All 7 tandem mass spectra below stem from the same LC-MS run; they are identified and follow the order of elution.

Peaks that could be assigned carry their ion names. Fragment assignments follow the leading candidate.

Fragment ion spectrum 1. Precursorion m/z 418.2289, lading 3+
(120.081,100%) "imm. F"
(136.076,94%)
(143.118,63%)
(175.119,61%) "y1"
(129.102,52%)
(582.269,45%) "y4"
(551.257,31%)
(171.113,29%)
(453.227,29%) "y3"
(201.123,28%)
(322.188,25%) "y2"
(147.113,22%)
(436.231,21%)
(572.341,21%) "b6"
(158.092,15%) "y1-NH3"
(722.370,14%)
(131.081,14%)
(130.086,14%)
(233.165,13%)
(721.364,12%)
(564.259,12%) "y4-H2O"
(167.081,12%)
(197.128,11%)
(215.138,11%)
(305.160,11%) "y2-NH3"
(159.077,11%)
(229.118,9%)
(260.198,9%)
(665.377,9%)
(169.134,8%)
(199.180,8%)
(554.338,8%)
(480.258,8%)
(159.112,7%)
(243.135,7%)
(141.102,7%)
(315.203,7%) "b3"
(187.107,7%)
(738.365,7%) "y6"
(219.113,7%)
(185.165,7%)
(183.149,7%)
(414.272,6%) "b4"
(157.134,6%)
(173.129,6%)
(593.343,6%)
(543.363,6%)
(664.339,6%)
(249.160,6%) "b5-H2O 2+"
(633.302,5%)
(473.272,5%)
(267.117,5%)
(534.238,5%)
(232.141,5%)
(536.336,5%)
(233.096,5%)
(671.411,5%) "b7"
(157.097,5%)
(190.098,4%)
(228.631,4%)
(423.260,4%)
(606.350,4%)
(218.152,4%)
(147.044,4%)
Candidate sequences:
#1 KSVVTGVEMFR: near certain

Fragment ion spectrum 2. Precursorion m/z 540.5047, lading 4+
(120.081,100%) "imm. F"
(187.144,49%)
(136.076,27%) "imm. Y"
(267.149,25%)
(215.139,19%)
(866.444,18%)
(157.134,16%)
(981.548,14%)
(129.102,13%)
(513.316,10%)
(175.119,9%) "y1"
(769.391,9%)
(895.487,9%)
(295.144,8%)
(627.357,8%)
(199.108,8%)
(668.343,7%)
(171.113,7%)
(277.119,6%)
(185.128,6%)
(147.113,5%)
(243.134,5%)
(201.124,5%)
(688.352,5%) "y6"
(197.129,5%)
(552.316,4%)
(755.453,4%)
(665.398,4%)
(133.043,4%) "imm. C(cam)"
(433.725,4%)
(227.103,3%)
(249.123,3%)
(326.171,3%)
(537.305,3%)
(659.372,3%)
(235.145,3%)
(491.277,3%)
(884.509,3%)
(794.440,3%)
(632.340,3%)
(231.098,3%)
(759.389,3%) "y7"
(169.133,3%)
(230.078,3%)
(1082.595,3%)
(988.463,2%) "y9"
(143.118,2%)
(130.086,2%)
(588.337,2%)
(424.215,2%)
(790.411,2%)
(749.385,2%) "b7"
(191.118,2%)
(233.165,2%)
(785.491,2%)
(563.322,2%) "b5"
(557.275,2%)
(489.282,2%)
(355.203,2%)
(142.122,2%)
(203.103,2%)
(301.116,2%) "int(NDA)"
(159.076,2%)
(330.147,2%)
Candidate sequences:
#1 KLASYADC(+57.02)YVNDAFGTAHR: very likely

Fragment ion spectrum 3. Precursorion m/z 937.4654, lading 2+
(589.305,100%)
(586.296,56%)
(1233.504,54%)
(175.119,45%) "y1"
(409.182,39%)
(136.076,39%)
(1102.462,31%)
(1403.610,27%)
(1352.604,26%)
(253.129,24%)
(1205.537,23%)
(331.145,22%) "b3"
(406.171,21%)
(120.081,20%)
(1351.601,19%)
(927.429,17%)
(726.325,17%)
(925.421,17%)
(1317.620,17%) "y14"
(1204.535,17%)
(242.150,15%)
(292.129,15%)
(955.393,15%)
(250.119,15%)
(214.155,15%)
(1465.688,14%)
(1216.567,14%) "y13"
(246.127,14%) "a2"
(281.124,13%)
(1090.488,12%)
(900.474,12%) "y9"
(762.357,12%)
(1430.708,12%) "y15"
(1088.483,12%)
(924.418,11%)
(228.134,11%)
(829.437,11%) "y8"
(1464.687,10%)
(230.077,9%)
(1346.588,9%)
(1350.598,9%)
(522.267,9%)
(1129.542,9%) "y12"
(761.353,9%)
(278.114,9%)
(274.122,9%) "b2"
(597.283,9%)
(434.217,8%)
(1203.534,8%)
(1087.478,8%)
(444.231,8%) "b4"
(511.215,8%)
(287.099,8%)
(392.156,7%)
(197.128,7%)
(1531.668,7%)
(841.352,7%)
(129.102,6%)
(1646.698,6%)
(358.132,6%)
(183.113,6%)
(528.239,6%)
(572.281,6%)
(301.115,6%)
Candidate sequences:
#1 C(+57.02)IGILTSGGDAPGMNAAIR: near certain

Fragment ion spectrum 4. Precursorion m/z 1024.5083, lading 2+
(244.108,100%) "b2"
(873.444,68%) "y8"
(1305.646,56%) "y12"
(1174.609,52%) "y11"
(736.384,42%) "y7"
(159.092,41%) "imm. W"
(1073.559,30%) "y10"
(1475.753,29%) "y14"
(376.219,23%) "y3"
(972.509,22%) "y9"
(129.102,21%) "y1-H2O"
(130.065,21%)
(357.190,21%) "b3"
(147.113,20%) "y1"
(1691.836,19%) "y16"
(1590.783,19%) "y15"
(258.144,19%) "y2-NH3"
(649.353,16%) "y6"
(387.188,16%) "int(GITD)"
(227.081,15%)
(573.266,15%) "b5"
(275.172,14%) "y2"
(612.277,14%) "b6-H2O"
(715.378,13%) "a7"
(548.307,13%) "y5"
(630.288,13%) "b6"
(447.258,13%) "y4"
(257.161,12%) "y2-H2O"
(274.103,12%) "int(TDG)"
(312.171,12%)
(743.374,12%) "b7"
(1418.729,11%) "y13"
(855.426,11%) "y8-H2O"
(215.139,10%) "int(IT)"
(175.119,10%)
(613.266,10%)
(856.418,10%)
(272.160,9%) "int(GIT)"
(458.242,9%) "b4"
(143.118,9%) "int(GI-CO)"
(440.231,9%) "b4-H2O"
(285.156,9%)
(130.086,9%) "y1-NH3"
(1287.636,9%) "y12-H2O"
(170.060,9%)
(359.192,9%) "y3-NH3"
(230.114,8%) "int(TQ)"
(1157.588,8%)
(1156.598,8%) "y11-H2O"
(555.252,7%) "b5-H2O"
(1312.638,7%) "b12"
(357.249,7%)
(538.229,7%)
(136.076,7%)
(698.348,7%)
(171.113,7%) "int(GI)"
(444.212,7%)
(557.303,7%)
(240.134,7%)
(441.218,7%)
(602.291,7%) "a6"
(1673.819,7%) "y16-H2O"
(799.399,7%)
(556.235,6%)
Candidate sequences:
#1 WGITDGLMTTVHSTTATQK: near certain

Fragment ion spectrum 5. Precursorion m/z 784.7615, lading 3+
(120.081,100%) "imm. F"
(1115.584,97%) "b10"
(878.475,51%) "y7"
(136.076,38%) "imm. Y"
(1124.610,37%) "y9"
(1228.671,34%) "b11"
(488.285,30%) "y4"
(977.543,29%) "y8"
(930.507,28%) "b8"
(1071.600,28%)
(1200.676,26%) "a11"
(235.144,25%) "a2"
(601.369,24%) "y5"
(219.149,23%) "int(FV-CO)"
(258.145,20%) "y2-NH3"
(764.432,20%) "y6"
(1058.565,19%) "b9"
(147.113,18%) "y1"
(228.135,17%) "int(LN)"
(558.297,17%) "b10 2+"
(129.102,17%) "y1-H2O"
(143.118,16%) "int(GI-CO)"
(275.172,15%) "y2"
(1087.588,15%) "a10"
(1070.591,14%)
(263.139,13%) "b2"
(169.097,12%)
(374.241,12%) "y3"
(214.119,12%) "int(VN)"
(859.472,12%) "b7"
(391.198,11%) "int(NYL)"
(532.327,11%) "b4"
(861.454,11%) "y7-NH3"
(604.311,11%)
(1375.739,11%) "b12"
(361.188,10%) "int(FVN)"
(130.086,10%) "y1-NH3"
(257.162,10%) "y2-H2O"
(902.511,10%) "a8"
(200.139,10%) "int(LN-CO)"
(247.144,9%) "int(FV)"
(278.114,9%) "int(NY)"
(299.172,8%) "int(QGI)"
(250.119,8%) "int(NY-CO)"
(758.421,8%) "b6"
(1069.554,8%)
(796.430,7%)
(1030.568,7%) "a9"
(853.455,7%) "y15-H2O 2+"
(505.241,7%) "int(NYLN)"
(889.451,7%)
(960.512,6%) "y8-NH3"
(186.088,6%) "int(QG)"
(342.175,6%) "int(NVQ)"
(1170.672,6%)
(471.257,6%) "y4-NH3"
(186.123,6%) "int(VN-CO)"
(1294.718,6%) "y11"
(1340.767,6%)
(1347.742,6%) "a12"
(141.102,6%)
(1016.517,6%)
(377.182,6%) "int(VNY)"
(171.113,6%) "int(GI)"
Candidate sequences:
#1 VYLRPETAQGIFVNYLNVQK: near certain

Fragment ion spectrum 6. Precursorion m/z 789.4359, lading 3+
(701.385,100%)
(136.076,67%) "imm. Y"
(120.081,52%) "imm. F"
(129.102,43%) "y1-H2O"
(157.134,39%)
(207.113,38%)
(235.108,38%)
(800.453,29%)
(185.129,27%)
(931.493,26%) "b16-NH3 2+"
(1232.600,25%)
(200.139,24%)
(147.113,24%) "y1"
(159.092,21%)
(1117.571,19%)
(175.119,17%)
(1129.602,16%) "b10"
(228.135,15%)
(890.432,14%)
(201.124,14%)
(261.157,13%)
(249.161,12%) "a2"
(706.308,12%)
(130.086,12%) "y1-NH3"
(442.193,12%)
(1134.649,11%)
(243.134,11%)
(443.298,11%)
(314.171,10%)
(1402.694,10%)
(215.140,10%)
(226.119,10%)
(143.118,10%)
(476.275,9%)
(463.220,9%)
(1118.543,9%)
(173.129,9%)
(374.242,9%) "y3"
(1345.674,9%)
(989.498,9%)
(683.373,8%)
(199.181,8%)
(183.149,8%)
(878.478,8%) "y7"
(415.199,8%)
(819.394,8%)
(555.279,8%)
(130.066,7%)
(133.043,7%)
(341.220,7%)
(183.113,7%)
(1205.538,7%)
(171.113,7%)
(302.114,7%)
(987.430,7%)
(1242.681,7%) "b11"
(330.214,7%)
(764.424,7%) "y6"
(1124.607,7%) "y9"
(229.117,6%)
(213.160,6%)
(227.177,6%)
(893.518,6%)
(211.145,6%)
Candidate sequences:
#1 IYLRPETAQGIFVNYLNVQK: very likely

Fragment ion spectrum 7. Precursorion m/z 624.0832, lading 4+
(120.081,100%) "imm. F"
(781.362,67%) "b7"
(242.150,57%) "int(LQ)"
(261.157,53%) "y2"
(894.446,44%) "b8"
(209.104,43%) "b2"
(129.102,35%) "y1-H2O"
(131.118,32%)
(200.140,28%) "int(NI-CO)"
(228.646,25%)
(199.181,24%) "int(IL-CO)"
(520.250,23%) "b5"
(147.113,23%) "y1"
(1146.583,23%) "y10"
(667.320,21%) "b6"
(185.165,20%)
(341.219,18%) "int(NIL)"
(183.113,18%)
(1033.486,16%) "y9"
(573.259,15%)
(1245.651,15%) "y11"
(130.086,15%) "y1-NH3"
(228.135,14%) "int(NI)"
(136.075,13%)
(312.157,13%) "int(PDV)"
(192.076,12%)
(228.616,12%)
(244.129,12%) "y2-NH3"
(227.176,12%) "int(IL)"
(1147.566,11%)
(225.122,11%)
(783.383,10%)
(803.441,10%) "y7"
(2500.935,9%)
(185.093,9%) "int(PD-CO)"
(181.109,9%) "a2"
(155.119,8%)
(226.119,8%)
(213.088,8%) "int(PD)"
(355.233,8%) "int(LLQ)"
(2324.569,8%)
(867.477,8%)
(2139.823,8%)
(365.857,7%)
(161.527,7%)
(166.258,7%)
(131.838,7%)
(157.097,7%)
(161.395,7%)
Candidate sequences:
#1 AHPDVFNILLQVLDDGRLTDNK: near certain

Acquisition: Enzyme: trypsin. Mass spectrometer Q Exactive HF, fragmentation HCD.